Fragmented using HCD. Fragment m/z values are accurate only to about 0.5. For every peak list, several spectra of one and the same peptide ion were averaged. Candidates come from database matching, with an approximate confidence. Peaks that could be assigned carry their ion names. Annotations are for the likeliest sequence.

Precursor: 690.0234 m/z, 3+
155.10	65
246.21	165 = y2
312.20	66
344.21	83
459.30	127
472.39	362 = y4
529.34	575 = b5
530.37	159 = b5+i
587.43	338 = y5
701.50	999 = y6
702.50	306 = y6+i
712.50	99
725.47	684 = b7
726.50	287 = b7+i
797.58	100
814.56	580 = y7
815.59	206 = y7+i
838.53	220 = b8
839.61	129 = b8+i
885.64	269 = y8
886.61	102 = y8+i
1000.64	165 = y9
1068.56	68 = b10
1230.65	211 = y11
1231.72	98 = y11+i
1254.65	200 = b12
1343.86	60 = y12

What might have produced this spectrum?
  KEEAAPVLDDDALNDILAR (99%)

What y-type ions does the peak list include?
y2, y4, y5, y6, y7, y8, y9, y11 and y12.

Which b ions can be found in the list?
b5, b7, b8, b10 and b12.

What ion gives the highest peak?
m/z 701.50 corresponds to y6, i.e. the last 6 residues (NDILAR), charge 1+.

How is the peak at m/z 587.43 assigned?
mz=587.43; ion=y5; description=the last 5 residues (DILAR), charge 1+